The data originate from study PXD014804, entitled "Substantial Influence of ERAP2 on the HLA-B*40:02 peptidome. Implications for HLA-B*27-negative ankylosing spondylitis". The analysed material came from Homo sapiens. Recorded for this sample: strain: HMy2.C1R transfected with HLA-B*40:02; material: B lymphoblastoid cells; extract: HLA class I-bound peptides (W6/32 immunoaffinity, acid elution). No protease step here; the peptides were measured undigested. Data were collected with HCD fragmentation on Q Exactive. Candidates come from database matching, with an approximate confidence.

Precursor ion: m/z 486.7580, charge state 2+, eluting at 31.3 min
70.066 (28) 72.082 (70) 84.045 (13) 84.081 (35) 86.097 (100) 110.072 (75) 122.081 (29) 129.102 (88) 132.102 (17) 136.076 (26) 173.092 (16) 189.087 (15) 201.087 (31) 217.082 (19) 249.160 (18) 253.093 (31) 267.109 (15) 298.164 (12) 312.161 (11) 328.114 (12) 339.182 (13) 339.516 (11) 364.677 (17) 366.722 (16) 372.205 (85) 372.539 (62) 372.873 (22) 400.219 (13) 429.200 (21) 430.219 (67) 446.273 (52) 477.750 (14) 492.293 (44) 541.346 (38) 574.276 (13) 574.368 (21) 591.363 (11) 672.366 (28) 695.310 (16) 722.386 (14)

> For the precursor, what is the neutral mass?
Computed: 971.501 Da. Method: (m/z − 1.00728) × 2.

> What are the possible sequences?
  (-17.03)-QESAKSARL | 0.99

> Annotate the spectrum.
132.102 y1; 446.273 y4; 574.368 y5; 366.722 y7(2+); 328.114 b3; 84.045 a1; 477.750 parent-18(2+); 84.081 imm(K-17); 86.097 imm(L/I)

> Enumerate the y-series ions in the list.
y1, y4, y5 and y7.

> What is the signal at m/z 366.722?
Identity of m/z 366.722: y7(2+) - the last 7 residues (SAKSARL), charge 2+.

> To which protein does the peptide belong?
Staphylococcal nuclease domain-containing protein 1 (SND1, Q7KZF4), residues 882 to 890.